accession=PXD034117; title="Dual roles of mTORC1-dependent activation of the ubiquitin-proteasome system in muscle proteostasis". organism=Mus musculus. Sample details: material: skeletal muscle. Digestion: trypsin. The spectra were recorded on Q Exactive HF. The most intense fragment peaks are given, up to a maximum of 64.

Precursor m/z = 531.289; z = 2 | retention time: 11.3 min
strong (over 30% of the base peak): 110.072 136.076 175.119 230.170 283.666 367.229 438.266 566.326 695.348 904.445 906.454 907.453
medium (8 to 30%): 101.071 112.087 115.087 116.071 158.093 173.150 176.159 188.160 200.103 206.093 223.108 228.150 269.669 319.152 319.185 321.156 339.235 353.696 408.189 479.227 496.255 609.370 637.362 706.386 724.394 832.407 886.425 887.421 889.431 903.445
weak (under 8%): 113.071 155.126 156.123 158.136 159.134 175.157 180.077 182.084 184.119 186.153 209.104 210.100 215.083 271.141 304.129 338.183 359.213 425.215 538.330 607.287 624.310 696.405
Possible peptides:
* [TMT6plex]-HAQASYR: confident, 99%
Formula: C43[13C]4H73N14[15N]O13
Monoisotopic mass: 1060.5617 Da
Cleavages seen: 6 of 6
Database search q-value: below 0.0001
Species: Mus musculus
Neutral mass: 1060.563 Da
Interpreted peaks: y(1) at 175.119, y(2) at 338.183, y(3) at 425.215, y(4) at 496.255, y(5) at 624.310, y(6) at 695.348, b(1) at 367.229, b(2) at 438.266, b(3) at 566.326, b(4) at 637.362, b(4)^2 at 319.185, b(5) at 724.394, y(1)-NH3 at 158.093, y(2)-NH3 at 321.156, y(3)-NH3 at 408.189, y(4)-NH3 at 479.227, y(5)-NH3 at 607.287, b(5)-H2O at 706.386, b(5)-H2O^2 at 353.696, a(1) at 339.235, a(3) at 538.330, a(4) at 609.370, a(5) at 696.405, AQ internal at 200.103, AQA internal at 271.141, immonium Q at 101.071, immonium H at 110.072, immonium R-NH3 at 112.087, immonium Y at 136.076, intact tag at 230.170